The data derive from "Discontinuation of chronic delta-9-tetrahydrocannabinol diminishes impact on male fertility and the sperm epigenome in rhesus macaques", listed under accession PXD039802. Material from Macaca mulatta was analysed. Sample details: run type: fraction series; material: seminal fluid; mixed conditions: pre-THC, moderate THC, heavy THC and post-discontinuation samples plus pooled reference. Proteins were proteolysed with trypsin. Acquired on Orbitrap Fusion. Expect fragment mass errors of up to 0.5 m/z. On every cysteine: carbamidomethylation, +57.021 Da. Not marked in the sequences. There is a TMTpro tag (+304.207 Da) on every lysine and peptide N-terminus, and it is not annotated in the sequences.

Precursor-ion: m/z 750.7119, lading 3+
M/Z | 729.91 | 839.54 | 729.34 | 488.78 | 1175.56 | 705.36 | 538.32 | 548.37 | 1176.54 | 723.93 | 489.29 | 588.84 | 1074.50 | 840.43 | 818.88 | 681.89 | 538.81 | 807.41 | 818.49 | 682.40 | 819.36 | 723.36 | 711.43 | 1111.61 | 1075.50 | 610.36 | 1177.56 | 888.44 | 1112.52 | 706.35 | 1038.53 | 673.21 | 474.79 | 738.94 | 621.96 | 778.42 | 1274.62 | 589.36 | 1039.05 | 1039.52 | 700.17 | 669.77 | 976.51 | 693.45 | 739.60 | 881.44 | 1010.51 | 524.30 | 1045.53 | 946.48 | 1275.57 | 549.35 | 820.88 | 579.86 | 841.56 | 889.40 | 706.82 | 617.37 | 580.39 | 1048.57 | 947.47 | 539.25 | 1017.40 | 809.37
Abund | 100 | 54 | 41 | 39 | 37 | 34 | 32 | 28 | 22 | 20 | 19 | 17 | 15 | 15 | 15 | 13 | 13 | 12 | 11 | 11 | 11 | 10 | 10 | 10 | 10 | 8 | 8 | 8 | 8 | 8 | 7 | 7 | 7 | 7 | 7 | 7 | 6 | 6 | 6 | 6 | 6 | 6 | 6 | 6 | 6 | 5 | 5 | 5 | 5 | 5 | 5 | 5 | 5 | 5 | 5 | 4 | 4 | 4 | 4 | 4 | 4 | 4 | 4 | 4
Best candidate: SGVYQHVTGEM[Oxidation]MGGHAIR 0.60 or SGVYQHVTGEMM[Oxidation]GGHAIR 0.35
Measured neutral mass: 2249.114 Da
Assignments, assuming the first: b6^2 (488.78), b3 (548.37), b3+i (549.35), y6 (610.36), b9^2 (617.37), b10^2 (681.89), b4-H2O (693.45), b4 (711.43), y7-H2O (723.36), b12^2 (820.88), b5 (839.54), b5+i (840.43), y8 (888.44), y8+i (889.40), b15^2 (946.48), b6 (976.51), y9 (1017.40), b17^2 (1038.53), y10 (1074.50), y10+i (1075.50), y11 (1175.56), y11+i (1176.54), y12 (1274.62), y12+i (1275.57)